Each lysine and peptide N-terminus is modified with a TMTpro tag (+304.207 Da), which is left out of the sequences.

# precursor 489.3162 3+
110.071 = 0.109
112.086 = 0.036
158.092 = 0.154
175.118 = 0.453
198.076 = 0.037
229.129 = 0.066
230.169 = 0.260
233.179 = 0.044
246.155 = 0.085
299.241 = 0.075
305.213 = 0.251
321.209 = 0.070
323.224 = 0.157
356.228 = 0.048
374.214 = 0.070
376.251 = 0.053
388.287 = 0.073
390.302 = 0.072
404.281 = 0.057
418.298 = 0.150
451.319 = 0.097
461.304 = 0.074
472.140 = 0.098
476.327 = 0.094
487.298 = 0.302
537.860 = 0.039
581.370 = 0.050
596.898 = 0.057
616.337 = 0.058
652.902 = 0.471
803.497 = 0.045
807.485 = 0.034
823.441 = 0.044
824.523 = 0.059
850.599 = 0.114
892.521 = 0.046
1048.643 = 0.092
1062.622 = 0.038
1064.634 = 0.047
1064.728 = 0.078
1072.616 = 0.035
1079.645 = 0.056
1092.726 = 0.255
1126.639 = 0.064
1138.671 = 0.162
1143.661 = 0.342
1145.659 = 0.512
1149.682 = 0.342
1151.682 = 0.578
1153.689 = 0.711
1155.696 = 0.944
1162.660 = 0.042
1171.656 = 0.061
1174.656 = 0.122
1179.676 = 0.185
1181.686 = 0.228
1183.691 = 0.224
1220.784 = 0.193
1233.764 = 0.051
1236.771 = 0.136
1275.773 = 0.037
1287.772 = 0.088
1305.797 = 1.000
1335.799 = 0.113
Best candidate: IKELQAR
Probability: 50%
Could also be: LKELQAR (50%)
Measured neutral mass: 1464.927 Da
Interpreted peaks under the best match: 175.118 = y1, 487.298 = y4, 1092.726 = b4, 305.213 = cleaved tag, 1220.784 = b5, 158.092 = y1-NH3, 418.298 = b1, 850.599 = b2, 1048.643 = y6, 246.155 = y2, 1064.728 = a4, 390.302 = a1, 374.214 = y3, 229.129 = y2-NH3, 616.337 = y5, 537.860 = b4-H2O^2, 112.086 = imm(R-NH3)

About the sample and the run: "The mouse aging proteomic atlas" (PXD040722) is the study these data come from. The sample was prepared from Mus musculus. The sample: strain: C57BL/6J; genotype: wild type; mixed in run: ages 6, 15, 24 and 30 months. For digestion, trypsin was used. Mass spectrometer used: Orbitrap Fusion Lumos.